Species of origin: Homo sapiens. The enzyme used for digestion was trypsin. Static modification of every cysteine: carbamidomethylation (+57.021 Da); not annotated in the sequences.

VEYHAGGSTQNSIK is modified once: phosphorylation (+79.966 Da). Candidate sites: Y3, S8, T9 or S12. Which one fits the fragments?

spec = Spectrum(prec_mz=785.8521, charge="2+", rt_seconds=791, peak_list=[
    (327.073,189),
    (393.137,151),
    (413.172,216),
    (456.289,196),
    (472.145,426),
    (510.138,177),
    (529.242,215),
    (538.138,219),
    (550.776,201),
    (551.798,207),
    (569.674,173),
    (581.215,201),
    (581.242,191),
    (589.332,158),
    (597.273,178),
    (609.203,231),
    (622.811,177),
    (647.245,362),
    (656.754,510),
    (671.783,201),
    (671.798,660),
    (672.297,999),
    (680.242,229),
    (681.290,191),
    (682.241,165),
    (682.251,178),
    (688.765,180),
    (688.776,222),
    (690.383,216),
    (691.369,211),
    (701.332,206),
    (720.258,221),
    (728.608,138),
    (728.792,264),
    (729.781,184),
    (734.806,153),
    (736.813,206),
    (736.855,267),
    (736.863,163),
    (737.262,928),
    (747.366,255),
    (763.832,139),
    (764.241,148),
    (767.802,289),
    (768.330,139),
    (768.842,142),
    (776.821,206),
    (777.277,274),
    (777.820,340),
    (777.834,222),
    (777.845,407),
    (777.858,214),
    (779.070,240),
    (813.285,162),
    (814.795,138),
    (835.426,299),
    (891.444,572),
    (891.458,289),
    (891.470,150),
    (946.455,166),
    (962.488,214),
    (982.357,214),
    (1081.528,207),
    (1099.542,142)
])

It sits on Y3: VEY[+79.9663]HAGGSTQNSIK. The assignment to Y3 agrees with b3 at 472.145, b6 at 737.262 and y9 at 891.458, while the assignment to S8 does not. b3 at 472.145, b6 at 737.262 and y9 at 891.458 can be explained by Y3 but not by T9. On the basis of b3 at 472.145, b6 at 737.262 and y9 at 891.458, the site that fits is Y3, not S12.

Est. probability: 99%
Identified fragments: [(472.145, "b3"), (510.138, "int. EY[+79.9663]H"), (589.332, "y5"), (609.203, "b4"), (647.245, "b12-H2O(2+)"), (671.798, "y12(2+)"), (672.297, "y12(2+) M+1"), (680.242, "b5"), (690.383, "y6"), (736.863, "precursor-H3PO4(2+)"), (737.262, "b6"), (891.458, "y9"), (962.488, "y10"), (982.357, "b9"), (1081.528, "y11-H2O"), (1099.542, "y11")]